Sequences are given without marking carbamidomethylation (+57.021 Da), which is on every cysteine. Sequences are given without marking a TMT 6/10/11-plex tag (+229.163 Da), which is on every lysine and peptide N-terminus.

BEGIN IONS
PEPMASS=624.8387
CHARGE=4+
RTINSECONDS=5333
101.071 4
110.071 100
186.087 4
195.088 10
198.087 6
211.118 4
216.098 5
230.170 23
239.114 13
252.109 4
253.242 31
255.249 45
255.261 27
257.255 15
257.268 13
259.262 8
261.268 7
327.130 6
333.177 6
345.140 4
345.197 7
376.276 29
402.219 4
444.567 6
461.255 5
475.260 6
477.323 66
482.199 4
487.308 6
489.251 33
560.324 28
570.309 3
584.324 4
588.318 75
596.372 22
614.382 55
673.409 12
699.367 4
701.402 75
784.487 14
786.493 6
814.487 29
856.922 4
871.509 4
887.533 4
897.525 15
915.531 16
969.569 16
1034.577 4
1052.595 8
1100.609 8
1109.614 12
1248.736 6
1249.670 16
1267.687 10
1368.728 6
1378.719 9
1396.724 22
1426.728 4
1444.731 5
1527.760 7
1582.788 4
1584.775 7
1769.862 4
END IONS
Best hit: DGSVLLTHGGTEMGQGLHTK (prob. 99%)
Elemental formula: C101[13C]8H180N28[15N]2O34S
Calculated mass: 2495.3208 Da
Protein match: Xanthine dehydrogenase/oxidase (A0A3Q2CXN6)
Location: 1043-1062
Protein's organism: Cyprinodon variegatus
Residues whose order the peaks leave open: G10-T11
Fragment ions:
ion	m/z
immonium Q	101.071
immonium H	110.071
GQ internal	186.087
HG internal	195.088
GGT-H2O internal	198.087
TH-CO internal	211.118
GGT internal	216.098
intact tag	230.170
TH internal	239.114
HGG internal	252.109
GGTE internal	345.140
b(1)+	345.197
y(1)+	376.276
b(2)+	402.219
a(3)+	461.255
y(2)+	477.323
b(3)+	489.251
a(4)+	560.324
b(4)-H2O+	570.309
b(4)+	588.318
y(3)-H2O+	596.372
y(3)+	614.382
a(5)+	673.409
b(5)+	701.402
y(5)+	784.487
a(6)+	786.493
b(6)+	814.487
b(15)++	856.922
b(7)-H2O+	897.525
b(7)+	915.531
y(7)+	969.569
b(8)-H2O+	1034.577
b(8)+	1052.595
y(8)+	1100.609
b(9)+	1109.614
b(11)-H2O+	1249.670
b(11)+	1267.687
a(12)+	1368.728
b(12)-H2O+	1378.719
b(12)+	1396.724
y(12)-H2O+	1426.728
y(12)+	1444.731
b(13)+	1527.760
b(14)+	1584.775
b(16)+	1769.862

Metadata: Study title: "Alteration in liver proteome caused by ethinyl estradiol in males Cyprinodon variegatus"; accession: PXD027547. This one is from Cyprinodon variegatus. Recorded for this sample: run type: fraction series; material: liver; sex: male; TMT mix: 5 ethinyl estradiol 100 ng/L pools and 5 solvent control (DMSO) pools; time: 7 days exposure. Digested with trypsin. Recorded on LTQ Orbitrap Elite.